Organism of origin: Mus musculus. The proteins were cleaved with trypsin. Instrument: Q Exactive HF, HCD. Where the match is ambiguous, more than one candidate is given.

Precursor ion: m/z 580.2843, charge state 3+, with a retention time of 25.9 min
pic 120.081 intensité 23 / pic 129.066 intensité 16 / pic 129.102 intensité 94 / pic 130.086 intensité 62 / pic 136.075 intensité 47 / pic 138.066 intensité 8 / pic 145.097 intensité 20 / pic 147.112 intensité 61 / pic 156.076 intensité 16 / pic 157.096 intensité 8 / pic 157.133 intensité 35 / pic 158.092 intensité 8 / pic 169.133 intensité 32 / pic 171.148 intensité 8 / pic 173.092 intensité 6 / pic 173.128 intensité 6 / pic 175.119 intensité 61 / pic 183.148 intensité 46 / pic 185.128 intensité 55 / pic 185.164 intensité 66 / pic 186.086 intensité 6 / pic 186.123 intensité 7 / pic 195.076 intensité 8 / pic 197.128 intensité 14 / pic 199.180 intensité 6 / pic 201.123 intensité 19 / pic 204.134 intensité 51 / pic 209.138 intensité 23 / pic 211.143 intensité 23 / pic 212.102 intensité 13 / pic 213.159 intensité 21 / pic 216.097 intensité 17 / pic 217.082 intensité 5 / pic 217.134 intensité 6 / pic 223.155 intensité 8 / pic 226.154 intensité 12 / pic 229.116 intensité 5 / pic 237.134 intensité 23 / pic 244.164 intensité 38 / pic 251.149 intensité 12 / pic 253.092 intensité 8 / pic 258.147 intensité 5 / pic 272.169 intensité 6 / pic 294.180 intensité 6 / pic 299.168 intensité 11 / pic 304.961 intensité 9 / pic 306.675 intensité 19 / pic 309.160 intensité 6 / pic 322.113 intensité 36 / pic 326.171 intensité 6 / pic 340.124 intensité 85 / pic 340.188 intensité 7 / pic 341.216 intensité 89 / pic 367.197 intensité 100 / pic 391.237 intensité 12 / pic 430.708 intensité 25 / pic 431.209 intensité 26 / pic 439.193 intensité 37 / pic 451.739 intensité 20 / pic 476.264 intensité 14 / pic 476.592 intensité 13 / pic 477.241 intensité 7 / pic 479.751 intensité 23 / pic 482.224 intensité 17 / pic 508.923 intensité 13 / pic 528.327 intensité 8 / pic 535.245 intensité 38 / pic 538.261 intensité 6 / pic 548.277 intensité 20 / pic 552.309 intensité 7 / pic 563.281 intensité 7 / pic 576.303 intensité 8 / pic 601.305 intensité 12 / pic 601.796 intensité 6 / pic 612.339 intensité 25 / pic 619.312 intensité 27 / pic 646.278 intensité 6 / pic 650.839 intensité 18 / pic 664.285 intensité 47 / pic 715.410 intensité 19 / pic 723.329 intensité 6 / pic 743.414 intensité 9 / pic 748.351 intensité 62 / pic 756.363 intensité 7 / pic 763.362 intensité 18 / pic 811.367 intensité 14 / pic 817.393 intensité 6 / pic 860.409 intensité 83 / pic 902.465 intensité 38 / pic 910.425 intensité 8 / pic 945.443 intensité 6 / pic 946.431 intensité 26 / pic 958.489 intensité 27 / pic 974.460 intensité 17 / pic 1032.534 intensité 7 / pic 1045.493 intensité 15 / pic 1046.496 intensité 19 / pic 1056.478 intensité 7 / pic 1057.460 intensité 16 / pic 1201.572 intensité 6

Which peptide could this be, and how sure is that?
1. SDHVVGAGNPEREPFK 99%

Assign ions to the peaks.
147.112 y1 +K, 294.180 y2 +F, 391.237 y3 +P, 902.465 y7, 451.739 y7^2+, 1201.572 y11, 601.305 y11^2+, 650.839 y12^2+ +V, 340.124 b3 +SDH, 439.193 b4 +V, 538.261 b5 +V, 723.329 b8 +GAG, 129.102 y1-H2O, 130.086 y1-NH3, 817.393 y15-H2O^2+, 322.113 b3-H2O, 120.081 Imm-F

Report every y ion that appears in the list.
y1, y2, y3, y7, y11 and y12.